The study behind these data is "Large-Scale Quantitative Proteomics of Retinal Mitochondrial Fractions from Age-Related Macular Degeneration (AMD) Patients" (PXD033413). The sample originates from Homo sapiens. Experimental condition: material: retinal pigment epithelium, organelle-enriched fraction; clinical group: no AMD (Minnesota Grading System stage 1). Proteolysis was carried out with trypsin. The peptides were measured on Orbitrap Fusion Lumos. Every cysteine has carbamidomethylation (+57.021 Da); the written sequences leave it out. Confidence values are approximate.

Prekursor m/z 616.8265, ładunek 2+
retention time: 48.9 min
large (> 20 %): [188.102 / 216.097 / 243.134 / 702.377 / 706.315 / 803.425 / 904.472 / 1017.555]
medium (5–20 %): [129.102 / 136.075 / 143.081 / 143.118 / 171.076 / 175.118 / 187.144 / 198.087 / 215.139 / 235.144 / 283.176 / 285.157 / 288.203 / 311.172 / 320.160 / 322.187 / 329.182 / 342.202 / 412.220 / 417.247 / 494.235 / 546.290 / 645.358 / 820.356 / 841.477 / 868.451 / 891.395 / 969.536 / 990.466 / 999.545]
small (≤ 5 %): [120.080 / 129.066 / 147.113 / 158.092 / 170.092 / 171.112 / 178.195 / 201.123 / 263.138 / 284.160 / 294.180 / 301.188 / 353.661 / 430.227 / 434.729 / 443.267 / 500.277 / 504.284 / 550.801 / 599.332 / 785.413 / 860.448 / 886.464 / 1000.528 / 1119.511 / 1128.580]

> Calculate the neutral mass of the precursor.
Using (m/z − 1.00728) × 2, the mass is 1231.638 Da.

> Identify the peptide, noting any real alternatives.
NTLTTGVEEIR 0.99

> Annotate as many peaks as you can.
175.118,y1
288.203,y2
417.247,y3
546.290,y4
645.358,y5
702.377,y6
803.425,y7
904.472,y8
1017.555,y9
216.097,b2
329.182,b3
430.227,b4
158.092,y1-17
785.413,y7-18
886.464,y8-18
999.545,y9-18
1000.528,y9-17
500.277,y9-18^2+
550.801,y10-18^2+
198.087,b2-18
311.172,b3-18
412.220,b4-18
188.102,a2
301.188,a3
187.144,internal TL-28
215.139,internal TL
243.134,internal EI

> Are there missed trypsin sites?
No.

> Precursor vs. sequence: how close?
The computed m/z is 616.8277; the error is therefore -1.9 ppm.